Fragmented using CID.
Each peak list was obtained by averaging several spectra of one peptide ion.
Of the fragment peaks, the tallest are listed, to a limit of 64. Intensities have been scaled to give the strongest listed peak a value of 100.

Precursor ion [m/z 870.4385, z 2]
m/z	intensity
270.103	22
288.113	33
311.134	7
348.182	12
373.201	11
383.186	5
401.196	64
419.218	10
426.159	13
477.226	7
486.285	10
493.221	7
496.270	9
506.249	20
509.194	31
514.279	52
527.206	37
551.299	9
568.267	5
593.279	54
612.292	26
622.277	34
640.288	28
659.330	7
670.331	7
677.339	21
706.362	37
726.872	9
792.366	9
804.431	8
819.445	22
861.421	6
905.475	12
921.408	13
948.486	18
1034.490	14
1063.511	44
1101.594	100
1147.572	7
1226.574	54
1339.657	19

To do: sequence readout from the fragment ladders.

The neutral mass calculated from the precursor m/z 870.4385 and charge 2+ is 1738.862 Da.

y series, read from the C-terminus, starting from water plus a proton (19.018):
y(n) 348.182: +329.164 = a gap of unknown composition
y(n) 419.218: +71.036 = A
y(n) 506.249: +87.031 = S
y(n) 593.279: +87.030 = S
y(n) 706.362: +113.083 = L/I
y(n) 819.445: +113.083 = L/I
y(n) 948.486: +129.041 = E
y(n) 1063.511: +115.025 = D
y(n) 1226.574: +163.063 = Y
y(n) 1339.657: +113.083 = L/I
Going from the last y ion to the whole peptide (MH+): 400.21 = a gap of unknown composition

b series, reading in from the N-terminus, initial value a proton (1.007):
b(n) 288.113: +287.106 = a gap of unknown composition
b(n) 401.196: +113.083 = L/I
b(n) 514.279: +113.083 = L/I
b(n) 677.339: +163.060 = Y
b(n) 792.366: +115.027 = D
b(n) 921.408: +129.042 = E
b(n) 1034.490: +113.082 = L/I
b(n) 1147.572: +113.082 = L/I

That gives {287.106}LLYDELLSSA{329.164}; these steps do not settle the rest. Leu and Ile weigh the same, so both are written L.

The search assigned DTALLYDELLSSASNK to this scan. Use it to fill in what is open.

- DTA: calculated 287.112, observed 287.106
- SNK: calculated 329.170, observed 329.164
Whole peptide: calculated 1738.863 Da, measured 1738.862.

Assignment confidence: confident
Peak assignments: 401.196 -> b4, 593.279 -> y6, 1226.574 -> y11, 514.279 -> b5, 1063.511 -> y10, 706.362 -> y7, 288.113 -> b3, 270.103 -> b3-H2O, 819.445 -> y8, 677.339 -> b6, 506.249 -> y5, 1339.657 -> y12, 948.486 -> y9, 1034.490 -> b9, 921.408 -> b8, 348.182 -> y3, 373.201 -> a4, 419.218 -> y4, 486.285 -> a5, 496.270 -> b5-H2O, 792.366 -> b7, 726.872 -> y13^2+, 659.330 -> b6-H2O, 670.331 -> y12^2+, 1147.572 -> b10, 861.421 -> parent-H2O^2+, 383.186 -> b4-H2O